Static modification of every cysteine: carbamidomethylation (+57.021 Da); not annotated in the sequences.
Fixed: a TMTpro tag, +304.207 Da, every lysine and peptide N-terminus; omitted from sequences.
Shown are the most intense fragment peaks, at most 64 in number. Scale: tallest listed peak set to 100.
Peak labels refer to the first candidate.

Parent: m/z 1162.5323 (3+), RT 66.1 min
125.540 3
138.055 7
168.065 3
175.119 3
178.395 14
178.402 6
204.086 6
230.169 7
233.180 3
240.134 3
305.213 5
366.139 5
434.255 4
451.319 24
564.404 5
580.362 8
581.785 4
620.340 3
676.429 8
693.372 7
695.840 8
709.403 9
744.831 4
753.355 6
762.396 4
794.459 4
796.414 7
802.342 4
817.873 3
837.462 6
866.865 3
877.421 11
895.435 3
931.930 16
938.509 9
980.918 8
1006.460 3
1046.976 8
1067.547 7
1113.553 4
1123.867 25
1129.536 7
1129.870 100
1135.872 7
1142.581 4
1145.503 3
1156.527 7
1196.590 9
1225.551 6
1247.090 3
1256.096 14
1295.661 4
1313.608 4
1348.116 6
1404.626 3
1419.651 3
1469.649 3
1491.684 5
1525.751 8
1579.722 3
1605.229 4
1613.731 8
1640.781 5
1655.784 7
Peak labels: 451.319 y1 +K | 580.362 y2 +E | 709.403 y3 +E | 837.462 y4 +Q | 938.509 y5 +T | 1067.547 y6 +E | 1196.590 y7 +E | 1295.661 y8 +V | 1525.751 y10 +TE | 1640.781 y11 +D | 1256.096 y18++ | 1313.608 y19++ +D | 693.372 b4 | 744.831 b10++ | 802.342 b11++ +D | 866.865 b12++ +E | 980.918 b14++ +ID | 1145.503 b17++ +TEV | 1247.090 y18-H2O++ | 1348.116 y20-H3PO4++ | 1491.684 y23-H3PO4++ | 762.396 b5-H3PO4 | 1006.460 b7-H3PO4 | 581.785 b8-H3PO4++ | 695.840 b10-H3PO4++ | 753.355 b11-H3PO4++ | 817.873 b12-H3PO4++ | 931.930 b14-H3PO4++ | 1046.976 b16-H3PO4++ | 1225.551 b19-H3PO4++ | 1404.626 b22-H3PO4++ | 1129.870 parent-H3PO4+++ | 1156.527 parent-H2O+++ | 305.213 cleaved tag
Best hit: TATDS[Phospho]DERIDDEIDTEVEETQEEK (98%)
Chemical formula: C127[13C]14H228N31[15N]4O64P | Theoretical neutral mass: 3484.5751 Da | Error: -0.0 ppm | Matched intensity: 64% | Bond coverage: 16 of 23 | Organism: Homo sapiens

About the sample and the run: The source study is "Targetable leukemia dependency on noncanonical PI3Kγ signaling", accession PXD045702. The sample is from Homo sapiens. Conditions of this sample: extract: phosphopeptide enrichment (Fe-NTA). The protease used was trypsin. MS2 spectra: HCD, acquired on Orbitrap Fusion Lumos.